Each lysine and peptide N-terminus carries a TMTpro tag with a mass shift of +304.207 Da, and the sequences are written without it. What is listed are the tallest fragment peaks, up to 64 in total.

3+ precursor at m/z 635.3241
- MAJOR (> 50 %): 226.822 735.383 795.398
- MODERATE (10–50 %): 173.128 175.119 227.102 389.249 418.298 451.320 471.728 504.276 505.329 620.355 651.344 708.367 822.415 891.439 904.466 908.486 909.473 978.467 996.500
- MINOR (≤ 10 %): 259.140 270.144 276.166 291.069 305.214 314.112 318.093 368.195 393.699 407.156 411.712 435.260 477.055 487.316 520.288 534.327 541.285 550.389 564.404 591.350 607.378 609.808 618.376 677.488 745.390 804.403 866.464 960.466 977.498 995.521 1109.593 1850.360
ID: LSDDSSSLSGFDLTR
How sure: very high, 99%
Mods: only the fixed ones; Precursor mass error: +0.5 ppm; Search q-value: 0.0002; Precursor neutral mass: 1902.950 Da
Fragment ions: y1 at 175.12, y2-NH3 at 259.14, y2 at 276.17, whole tag at 305.21, internal SDD at 318.09, y3 at 389.25, internal SGFD at 407.16, b1 at 418.30, b2-H2O at 487.32, y4 at 504.28, b2 at 505.33, b3 at 620.36, y5 at 651.34, y6 at 708.37, b4 at 735.38, y7 at 795.40, b5-H2O at 804.40, b5 at 822.42, b6-H2O at 891.44, y8 at 908.49, y9-H2O at 977.50, b7-H2O at 978.47, y9 at 995.52

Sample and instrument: Sample from Bdellovibrio bacteriovorus HD100. Proteolysis was carried out with trypsin. Data acquired on Orbitrap Fusion Lumos.